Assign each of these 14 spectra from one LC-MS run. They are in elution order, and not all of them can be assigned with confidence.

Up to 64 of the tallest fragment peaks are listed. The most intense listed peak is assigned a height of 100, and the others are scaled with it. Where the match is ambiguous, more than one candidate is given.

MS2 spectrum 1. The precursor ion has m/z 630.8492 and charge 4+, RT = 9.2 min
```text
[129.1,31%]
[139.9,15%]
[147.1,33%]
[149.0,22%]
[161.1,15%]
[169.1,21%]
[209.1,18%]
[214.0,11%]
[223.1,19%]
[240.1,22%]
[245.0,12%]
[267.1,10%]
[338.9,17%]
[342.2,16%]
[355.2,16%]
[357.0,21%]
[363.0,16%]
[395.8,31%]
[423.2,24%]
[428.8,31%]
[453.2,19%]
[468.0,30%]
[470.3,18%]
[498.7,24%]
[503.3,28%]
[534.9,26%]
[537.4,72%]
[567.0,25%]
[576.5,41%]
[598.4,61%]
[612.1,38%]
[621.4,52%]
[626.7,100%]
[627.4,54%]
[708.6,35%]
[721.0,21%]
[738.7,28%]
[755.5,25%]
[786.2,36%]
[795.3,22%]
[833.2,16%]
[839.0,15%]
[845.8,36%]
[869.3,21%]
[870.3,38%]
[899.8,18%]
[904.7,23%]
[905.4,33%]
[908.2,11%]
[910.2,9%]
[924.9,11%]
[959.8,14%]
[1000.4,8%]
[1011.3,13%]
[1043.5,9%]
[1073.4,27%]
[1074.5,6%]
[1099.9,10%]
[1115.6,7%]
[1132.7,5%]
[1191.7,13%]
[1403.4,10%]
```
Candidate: unidentified

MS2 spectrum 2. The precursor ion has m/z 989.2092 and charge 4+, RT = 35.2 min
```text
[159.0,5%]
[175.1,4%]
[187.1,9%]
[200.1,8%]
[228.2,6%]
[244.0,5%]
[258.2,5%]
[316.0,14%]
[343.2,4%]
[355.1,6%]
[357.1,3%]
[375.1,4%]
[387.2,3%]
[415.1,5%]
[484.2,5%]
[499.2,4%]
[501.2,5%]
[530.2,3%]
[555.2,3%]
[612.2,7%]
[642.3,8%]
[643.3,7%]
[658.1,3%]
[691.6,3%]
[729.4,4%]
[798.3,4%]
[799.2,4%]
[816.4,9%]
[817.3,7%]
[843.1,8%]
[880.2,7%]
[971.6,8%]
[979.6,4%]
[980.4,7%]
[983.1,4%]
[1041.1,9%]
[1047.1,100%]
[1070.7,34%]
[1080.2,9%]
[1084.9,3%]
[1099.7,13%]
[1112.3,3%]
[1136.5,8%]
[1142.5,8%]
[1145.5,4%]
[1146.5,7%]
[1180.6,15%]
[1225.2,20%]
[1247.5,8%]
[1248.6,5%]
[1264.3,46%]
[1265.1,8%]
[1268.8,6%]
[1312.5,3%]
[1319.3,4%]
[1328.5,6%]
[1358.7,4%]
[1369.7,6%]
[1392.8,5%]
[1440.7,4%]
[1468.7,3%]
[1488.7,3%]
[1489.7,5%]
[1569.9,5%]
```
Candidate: GEEVDQSAPEQEQPATVSHEEEQASTIRTSEGLEQK
Est. probability: 90%
Alternatives: n/a
Modified residues: none | Formula: C161H257N47O69 | Calculated monoisotopic mass: 3952.8046 Da | Error: +0.8 ppm | Protein: Band 4.1-like protein 3 (Epb41l3, Q9WV92)
Assigned peaks: 159.0: a2, 187.1: b2, 258.2: y2-NH3, 316.0: b3, 415.1: b4, 499.2: y4-H2O, 530.2: b5, 658.1: b6, 816.4: b8, 1047.1: y28+++, 1070.7: y29+++, 1080.2: y19++, 1099.7: y30+++, 1264.3: y23++, 1328.5: y24++, 1392.8: y25++, 1569.9: y28++

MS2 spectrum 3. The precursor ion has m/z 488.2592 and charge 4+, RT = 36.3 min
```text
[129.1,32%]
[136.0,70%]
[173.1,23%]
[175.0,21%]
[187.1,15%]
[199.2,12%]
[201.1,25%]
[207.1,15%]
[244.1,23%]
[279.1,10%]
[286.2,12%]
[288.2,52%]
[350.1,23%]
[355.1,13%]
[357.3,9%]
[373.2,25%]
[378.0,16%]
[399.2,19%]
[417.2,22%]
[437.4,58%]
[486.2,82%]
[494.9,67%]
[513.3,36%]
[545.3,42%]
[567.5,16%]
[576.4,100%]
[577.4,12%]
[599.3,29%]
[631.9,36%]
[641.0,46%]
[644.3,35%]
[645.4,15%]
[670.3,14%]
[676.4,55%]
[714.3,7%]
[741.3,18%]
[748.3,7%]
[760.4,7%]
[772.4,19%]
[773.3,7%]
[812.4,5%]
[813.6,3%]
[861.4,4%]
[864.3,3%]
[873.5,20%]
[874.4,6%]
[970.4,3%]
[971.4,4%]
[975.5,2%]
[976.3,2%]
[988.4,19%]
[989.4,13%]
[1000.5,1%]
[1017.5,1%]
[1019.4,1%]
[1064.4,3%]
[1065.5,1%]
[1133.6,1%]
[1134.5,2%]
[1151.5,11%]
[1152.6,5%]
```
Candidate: DKEIIAEYDTQVKEIR
Est. probability: 99%
Alternatives: n/a
Modified residues: none | Formula: C85H140N22O30 | Calculated monoisotopic mass: 1949.0106 Da | Error: -1.5 ppm | Protein: SLIT-ROBO Rho GTPase-activating protein 2 (Srgap2, Q91Z67)
Assigned peaks: 136.0: imm Y, 175.0: y1, 187.1: b3++, 244.1: b2, 288.2: y2, 355.1: b3-H2O, 373.2: b3, 399.2: y3-H2O, 417.2: y3, 437.4: y7++, 486.2: b4, 494.9: y8++, 545.3: y4, 576.4: y9++, 599.3: b5, 631.9: y10-H2O++, 641.0: y10++, 644.3: y5, 645.4: y5 M+1, 670.3: b6, 676.4: y11++, 772.4: y6, 773.3: y6 M+1, 873.5: y7, 874.4: y7 M+1, 970.4: y8-H2O, 971.4: y8-NH3, 988.4: y8, 989.4: y8 M+1, 1151.5: y9, 1152.6: y9 M+1

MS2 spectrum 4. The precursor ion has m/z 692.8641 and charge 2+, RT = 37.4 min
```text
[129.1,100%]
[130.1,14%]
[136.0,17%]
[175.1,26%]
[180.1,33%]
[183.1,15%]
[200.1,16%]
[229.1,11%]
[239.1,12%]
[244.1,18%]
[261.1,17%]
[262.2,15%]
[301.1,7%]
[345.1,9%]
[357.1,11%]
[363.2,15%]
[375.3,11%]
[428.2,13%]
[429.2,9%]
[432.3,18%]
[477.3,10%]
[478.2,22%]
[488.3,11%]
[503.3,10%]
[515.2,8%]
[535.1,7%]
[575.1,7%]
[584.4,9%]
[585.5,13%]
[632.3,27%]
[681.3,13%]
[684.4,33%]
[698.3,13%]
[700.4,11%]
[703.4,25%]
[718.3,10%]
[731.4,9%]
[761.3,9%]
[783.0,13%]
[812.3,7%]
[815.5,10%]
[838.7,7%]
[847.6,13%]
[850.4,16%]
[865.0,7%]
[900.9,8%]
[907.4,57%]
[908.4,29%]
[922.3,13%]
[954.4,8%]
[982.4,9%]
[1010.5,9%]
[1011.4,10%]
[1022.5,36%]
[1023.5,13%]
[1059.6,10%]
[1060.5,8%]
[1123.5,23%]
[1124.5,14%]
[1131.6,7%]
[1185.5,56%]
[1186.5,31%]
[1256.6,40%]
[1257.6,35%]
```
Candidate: KAYDGFASIGISR
Est. probability: 99%
Alternatives: n/a
Modified residues: none | Formula: C62H97N17O19 | Calculated monoisotopic mass: 1383.7147 Da | Error: -0.7 ppm | Protein: EH domain-binding protein 1 (Ehbp1, Q69ZW3)
Assigned peaks: 136.0: imm Y, 175.1: y1, 183.1: b2-NH3, 200.1: b2, 244.1: y2-H2O, 345.1: b3-H2O, 363.2: b3, 375.3: y3, 432.3: y4, 477.3: b9++, 478.2: b4, 535.1: b5, 632.3: y6, 703.4: y7, 812.3: a8, 850.4: y8, 907.4: y9, 908.4: y9 M+1, 982.4: a10, 1010.5: b10, 1022.5: y10, 1023.5: y10 M+1, 1123.5: b11, 1124.5: b11 M+1, 1185.5: y11, 1186.5: y11 M+1, 1256.6: y12, 1257.6: y12 M+1

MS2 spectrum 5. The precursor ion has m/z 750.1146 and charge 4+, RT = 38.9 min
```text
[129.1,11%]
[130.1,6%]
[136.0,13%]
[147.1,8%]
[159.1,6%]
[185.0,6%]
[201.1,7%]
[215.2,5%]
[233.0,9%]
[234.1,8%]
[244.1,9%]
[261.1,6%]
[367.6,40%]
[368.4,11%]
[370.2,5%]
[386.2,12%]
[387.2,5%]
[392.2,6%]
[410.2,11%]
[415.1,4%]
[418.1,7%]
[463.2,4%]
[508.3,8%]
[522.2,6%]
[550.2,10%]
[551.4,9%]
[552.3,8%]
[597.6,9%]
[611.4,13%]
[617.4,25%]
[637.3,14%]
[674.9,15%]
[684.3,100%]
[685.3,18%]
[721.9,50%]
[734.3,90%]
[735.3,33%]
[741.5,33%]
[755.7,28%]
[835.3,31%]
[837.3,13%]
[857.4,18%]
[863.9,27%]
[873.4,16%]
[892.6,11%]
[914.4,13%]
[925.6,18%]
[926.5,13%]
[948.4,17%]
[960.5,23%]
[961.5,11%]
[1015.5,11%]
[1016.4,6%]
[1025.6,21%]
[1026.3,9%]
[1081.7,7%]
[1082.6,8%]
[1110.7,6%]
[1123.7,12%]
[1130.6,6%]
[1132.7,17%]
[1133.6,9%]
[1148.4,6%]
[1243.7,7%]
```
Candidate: MEGPHGLDVYNERITHAELTPSSASASK
Est. probability: 99%
Alternatives: n/a
Modified residues: none | Formula: C127H201N37O45S | Calculated monoisotopic mass: 2996.4298 Da | Error: -0.2 ppm | Protein: Microtubule-associated tumor suppressor candidate 2 homolog (Mtus2, Q3UHD3)
Assigned peaks: 129.1: y1-H2O, 136.0: imm Y, 147.1: y1, 233.0: a2, 261.1: b2, 367.6: y8++, 392.2: y4, 415.1: b4, 418.1: y9++, 463.2: y5, 550.2: y6, 617.4: b16+++, 637.3: y7, 684.3: b18+++, 721.9: b19+++, 734.3: y8, 735.3: y8 M+1, 741.5: y15-H2O++, 755.7: b20+++, 835.3: y9, 837.3: b8, 925.6: b16++, 948.4: y10, 1025.6: b18++, 1130.6: y12-H2O, 1132.7: b20++, 1148.4: y12

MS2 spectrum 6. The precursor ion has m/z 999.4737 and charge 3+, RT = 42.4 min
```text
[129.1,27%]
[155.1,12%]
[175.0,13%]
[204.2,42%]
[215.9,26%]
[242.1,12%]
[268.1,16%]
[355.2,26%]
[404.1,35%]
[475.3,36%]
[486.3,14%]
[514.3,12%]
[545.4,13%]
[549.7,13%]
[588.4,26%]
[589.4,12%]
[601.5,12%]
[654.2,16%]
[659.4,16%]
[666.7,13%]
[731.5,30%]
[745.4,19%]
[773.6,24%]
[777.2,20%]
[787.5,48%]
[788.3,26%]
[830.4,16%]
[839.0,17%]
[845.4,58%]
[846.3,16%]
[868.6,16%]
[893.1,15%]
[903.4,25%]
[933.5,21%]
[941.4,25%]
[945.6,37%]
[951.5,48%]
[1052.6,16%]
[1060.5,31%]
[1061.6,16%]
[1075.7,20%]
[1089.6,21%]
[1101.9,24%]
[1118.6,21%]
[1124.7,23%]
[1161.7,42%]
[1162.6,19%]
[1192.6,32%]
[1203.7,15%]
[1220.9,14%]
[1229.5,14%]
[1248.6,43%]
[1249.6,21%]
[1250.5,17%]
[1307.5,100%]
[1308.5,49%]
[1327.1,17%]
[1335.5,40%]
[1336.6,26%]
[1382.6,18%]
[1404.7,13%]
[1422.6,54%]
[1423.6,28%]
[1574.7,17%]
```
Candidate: SQQSSARTSGSDDPGLSSSTDSAQALASLGK
Est. probability: 99%
Alternatives: n/a
Modified residues: none | Formula: C118H198N38O53 | Calculated monoisotopic mass: 2995.3966 Da | Error: +0.9 ppm | Protein: EH domain-binding protein 1 (Ehbp1, Q69ZW3)
Assigned peaks: 129.1: y1-H2O, 204.2: y2, 404.1: y4, 475.3: y5, 588.4: y6, 589.4: y6 M+1, 654.2: b13++, 659.4: y7, 731.5: b15++, 745.4: b7, 787.5: y8, 788.3: y8 M+1, 845.4: y18++, 903.4: y19++, 933.5: b9, 945.6: y10, 951.5: y20-H2O++, 1060.5: y11, 1061.6: y11 M+1, 1161.7: y12, 1162.6: y12 M+1, 1192.6: b12, 1248.6: y13, 1249.6: y13 M+1, 1307.5: b13, 1308.5: b13 M+1, 1327.1: y28++, 1335.5: y14, 1336.6: y14 M+1, 1404.7: b14 or y15-H2O, 1422.6: y15, 1423.6: y15 M+1, 1574.7: b16

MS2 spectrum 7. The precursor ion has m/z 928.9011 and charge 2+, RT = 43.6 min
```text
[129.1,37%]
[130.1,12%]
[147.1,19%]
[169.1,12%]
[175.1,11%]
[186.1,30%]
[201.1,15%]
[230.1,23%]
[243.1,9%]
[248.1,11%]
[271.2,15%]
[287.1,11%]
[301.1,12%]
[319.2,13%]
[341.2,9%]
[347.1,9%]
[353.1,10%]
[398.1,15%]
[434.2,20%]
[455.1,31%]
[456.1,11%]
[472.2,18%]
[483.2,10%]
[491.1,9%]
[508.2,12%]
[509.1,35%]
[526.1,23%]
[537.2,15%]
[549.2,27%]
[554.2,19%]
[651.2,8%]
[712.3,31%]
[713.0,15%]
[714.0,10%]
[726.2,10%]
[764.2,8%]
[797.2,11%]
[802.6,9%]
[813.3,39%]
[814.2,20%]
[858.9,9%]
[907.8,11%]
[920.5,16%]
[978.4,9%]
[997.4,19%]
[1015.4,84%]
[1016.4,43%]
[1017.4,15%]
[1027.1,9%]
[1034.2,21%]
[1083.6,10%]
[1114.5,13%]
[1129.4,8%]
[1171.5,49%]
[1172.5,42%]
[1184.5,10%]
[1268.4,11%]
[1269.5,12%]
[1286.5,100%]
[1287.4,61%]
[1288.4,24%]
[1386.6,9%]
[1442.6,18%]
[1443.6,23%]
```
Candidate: TPENFPDAGLEMNYCR
Est. probability: 60%
Alternatives: n/a
Assigned peaks: 175.1: y1, 537.2: y4-H2O, 1171.5: y10, 1172.5: y10 M+1, 1268.4: y11

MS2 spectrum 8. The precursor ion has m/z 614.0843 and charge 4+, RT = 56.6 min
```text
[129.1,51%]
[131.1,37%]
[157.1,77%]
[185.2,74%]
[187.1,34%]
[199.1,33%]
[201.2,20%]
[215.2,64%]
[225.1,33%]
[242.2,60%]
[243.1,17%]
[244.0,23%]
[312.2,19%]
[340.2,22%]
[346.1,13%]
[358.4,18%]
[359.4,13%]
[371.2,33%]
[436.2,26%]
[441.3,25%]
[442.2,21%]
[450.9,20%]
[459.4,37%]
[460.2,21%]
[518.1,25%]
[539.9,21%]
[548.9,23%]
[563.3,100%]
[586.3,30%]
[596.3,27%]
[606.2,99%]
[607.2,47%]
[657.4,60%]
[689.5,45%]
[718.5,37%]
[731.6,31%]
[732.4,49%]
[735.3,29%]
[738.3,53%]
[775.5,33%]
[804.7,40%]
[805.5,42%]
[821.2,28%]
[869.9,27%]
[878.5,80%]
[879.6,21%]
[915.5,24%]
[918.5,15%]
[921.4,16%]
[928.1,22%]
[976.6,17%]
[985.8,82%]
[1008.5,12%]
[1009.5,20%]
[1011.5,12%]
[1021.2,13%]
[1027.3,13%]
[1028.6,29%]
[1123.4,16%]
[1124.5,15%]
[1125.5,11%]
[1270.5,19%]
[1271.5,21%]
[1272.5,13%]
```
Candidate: LQEIDVFNNQLKELREIHSK
Est. probability: 90%
Alternatives: n/a
Modified residues: none | Formula: C108H177N31O34 | Calculated monoisotopic mass: 2452.3074 Da | Error: +0.3 ppm | Protein: Intersectin-1 (Itsn1, Q9Z0R4)
Assigned peaks: 129.1: y1-H2O, 242.2: b2, 371.2: y3 or b3, 586.3: y14+++, 596.3: y5-NH3, 738.3: y18+++, 878.5: y14++, 921.4: b15++, 928.1: y15++, 976.6: b16-H2O++ or y16-H2O++, 985.8: y16++ or b16++, 1011.5: y8

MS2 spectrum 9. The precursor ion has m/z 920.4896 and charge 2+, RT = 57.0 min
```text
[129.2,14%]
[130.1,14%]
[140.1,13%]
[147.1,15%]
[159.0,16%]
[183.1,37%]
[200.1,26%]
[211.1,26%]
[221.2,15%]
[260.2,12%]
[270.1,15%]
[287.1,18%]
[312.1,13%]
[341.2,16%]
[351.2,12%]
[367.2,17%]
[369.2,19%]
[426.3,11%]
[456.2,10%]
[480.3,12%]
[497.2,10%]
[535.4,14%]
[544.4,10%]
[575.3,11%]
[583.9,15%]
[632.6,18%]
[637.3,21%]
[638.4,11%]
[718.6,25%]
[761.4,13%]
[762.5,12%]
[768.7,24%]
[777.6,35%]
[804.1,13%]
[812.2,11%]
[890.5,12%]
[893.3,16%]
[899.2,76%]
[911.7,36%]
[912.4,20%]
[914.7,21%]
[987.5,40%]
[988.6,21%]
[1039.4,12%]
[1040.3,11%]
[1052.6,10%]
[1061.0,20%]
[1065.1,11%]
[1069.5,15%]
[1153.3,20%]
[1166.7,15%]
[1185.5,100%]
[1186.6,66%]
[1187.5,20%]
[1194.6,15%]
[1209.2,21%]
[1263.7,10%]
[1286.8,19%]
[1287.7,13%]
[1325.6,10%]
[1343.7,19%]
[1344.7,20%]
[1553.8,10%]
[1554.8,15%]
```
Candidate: QASPLGTPTPEADTTLLK
Est. probability: 99%
Alternatives: n/a
Modified residues: none | Formula: C80H134N20O29 | Calculated monoisotopic mass: 1838.9626 Da | Error: +1.1 ppm | Protein: GTP-binding protein REM 2 (Rem2, Q8VEL9)
Assigned peaks: 130.1: y1-NH3, 147.1: y1, 183.1: b2-NH3, 200.1: b2, 260.2: y2, 270.1: b3-NH3, 287.1: b3, 367.2: b4-NH3, 480.3: b5-NH3, 497.2: b5, 575.3: y5, 637.3: b7-H2O, 761.4: y7, 777.6: y15++, 890.5: y8, 911.7: parent-H2O++, 987.5: y9, 988.6: y9 M+1, 1185.5: y11, 1186.6: y11 M+1, 1325.6: y13-H2O, 1343.7: y13, 1344.7: y13 M+1, 1553.8: y15

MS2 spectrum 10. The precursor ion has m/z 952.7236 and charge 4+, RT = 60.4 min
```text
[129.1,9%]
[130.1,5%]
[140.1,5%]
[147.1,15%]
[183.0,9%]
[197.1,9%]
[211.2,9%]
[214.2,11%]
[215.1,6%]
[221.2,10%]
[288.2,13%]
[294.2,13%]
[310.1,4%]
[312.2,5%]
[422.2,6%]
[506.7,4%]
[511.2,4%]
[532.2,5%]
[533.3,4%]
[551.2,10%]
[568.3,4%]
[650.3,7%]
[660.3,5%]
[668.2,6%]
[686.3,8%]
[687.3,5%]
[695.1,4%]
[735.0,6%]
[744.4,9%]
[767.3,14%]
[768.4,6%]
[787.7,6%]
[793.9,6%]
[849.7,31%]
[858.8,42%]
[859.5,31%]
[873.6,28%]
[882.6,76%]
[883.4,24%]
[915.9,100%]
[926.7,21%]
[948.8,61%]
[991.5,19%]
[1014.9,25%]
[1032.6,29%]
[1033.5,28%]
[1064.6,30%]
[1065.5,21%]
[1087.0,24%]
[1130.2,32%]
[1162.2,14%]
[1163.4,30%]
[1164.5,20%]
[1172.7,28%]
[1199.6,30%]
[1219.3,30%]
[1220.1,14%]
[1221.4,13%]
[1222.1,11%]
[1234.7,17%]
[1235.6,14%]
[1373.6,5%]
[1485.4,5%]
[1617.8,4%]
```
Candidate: GRPLPEPYEASRDLAQAPDMQGGHAVLIASEEQFK
Est. probability: 99%
Alternatives: n/a
Modified residues: none | Formula: C166H259N47O54S | Calculated monoisotopic mass: 3806.8686 Da | Error: -0.9 ppm | Protein: Lethal(2) giant larvae protein homolog 1 (Llgl1, Q80Y17)
Assigned peaks: 129.1: y1-H2O, 147.1: y1, 197.1: b2-NH3, 214.2: b2, 294.2: y2, 422.2: y3, 551.2: y4, 650.3: b6, 686.3: y12++, 735.0: b13++, 767.3: y6, 768.4: y6 M+1, 858.8: b24+++, 882.6: b25+++, 915.9: b26+++, 926.7: b17++, 1014.9: y19++ or b29+++, 1032.6: b19++, 1064.6: y9, 1065.5: y9 M+1, 1162.2: b21++, 1163.4: y10, 1164.5: y10 M+1, 1172.7: b33+++, 1219.3: b23++ or y23-H2O++, 1221.4: b34+++, 1234.7: y11, 1235.6: y11 M+1

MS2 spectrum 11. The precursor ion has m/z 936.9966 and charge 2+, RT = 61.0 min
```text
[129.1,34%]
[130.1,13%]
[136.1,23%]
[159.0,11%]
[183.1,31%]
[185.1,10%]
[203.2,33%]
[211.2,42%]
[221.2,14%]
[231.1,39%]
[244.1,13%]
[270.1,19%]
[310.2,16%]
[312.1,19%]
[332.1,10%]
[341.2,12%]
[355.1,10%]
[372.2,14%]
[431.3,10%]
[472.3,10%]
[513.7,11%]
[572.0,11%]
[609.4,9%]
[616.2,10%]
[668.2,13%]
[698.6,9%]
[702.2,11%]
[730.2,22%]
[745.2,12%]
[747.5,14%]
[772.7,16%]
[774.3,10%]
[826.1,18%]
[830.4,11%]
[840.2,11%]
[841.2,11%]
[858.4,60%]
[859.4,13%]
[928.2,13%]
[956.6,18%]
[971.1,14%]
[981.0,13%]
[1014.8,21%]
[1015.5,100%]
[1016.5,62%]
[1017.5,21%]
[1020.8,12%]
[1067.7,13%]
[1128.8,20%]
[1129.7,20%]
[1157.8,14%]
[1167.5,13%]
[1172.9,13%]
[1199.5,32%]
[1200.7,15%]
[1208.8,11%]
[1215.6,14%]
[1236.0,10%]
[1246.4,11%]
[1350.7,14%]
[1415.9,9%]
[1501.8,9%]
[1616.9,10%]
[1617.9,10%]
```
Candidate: KQDSSQAIPLVVESCIR
Est. probability: 90%
Alternatives: n/a
Modified residues: none | Formula: C79H137N23O27S | Calculated monoisotopic mass: 1871.9775 Da | Error: +0.6 ppm | Protein: SLIT-ROBO Rho GTPase-activating protein 2 (Srgap2, Q91Z67)
Assigned peaks: 270.1: y2-H2O, 355.1: b3-NH3, 372.2: b3, 431.3: a4, 745.2: b7, 830.4: a8, 840.2: b8-H2O, 858.4: b8, 859.4: b8 M+1, 928.2: parent-H2O++, 1015.5: y9, 1016.5: y9 M+1, 1128.8: y10, 1167.5: b11, 1199.5: y11, 1200.7: y11 M+1, 1501.8: y14, 1616.9: y15, 1617.9: y15 M+1

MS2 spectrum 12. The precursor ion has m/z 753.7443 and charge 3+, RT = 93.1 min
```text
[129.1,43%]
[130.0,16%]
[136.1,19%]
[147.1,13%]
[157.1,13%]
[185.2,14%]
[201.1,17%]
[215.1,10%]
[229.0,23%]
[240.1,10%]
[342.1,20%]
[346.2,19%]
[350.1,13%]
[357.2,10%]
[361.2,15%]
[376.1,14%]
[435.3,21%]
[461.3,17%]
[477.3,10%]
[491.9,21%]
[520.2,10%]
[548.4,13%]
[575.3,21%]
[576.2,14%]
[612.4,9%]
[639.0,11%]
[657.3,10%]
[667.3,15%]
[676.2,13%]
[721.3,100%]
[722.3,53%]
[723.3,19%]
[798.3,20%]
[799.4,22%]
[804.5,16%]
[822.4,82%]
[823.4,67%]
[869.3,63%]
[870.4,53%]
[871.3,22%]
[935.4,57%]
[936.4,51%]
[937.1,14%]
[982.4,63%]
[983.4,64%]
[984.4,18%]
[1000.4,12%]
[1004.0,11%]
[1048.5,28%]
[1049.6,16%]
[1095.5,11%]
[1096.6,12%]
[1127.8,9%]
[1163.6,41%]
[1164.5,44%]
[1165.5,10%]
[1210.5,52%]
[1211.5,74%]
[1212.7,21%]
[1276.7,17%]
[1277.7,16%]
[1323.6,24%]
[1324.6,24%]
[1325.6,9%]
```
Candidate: KEVYFMAIIDILTPYDAKK with an M+1 precursor
Est. probability: 90%
Alternatives: n/a
Modified residues: none | Formula: C107H168N22O29S | Calculated monoisotopic mass: 2257.2068 Da
Assigned peaks: 129.1: y1-H2O, 136.1: imm Y, 147.1: y1, 240.1: b2-H2O, 346.2: y3, 357.2: b3, 361.2: y6++, 435.3: b7++, 461.3: y4, 491.9: b8++, 520.2: b4, 548.4: b9++, 639.0: y11++, 667.3: b5, 721.3: y6, 722.3: y6 M+1, 798.3: b6, 822.4: y7, 869.3: b7, 935.4: y8, 982.4: b8, 983.4: b17-H2O++, 1048.5: y9, 1049.6: y9 M+1, 1095.5: b9, 1163.6: y10, 1210.5: b10, 1276.7: y11, 1277.7: y11 M+1, 1323.6: b11, 1324.6: b11 M+1

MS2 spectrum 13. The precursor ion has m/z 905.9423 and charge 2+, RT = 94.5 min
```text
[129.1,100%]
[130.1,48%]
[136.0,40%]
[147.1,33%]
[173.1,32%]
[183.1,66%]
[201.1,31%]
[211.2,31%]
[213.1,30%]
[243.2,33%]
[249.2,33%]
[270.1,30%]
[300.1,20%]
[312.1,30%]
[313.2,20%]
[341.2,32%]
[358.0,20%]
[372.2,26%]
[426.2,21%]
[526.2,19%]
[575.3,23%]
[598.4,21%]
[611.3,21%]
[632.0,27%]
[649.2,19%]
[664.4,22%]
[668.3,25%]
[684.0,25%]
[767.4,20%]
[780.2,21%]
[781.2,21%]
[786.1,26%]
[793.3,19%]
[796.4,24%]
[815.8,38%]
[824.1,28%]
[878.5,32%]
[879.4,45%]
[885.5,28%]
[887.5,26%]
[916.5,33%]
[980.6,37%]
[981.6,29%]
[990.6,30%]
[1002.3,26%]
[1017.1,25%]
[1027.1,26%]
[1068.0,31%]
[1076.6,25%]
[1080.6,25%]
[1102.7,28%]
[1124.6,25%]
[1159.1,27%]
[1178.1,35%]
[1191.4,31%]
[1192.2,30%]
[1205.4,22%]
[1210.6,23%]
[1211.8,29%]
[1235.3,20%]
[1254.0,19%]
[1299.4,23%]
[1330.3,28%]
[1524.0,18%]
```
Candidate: ELPPNTDTKSMAVDHR
Est. probability: 45%
Alternatives: n/a
Assigned peaks: 243.2: b2, 312.1: y2 or a3, 526.2: y4, 767.4: b7

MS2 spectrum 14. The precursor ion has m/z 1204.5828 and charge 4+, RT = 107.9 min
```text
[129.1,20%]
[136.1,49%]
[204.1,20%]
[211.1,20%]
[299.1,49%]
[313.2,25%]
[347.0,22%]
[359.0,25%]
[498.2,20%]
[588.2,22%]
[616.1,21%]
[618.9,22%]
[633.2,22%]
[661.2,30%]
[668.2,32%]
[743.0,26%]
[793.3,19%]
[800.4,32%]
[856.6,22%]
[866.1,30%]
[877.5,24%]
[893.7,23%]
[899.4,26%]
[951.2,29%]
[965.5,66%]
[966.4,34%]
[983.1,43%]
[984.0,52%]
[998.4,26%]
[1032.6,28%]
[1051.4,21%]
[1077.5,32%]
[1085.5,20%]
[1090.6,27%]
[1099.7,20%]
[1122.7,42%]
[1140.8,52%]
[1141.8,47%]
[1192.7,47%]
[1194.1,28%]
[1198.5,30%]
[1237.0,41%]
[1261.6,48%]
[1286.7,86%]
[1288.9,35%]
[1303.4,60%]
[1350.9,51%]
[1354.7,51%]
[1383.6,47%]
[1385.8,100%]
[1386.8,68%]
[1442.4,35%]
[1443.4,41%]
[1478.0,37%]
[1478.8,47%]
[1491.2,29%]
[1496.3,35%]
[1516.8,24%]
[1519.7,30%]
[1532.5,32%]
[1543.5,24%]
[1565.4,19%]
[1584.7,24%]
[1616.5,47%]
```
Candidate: unidentified

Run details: Sample source (organism): Mus musculus. Recorded for this sample: strain: Swiss; material: brain synaptic membrane fraction; time: postnatal day 15; extract: co-immunoprecipitation, on-bead tryptic digest. Proteolysis: trypsin. Run on Orbitrap Fusion, fragmented with HCD. Fragment tolerance: 0.5 m/z.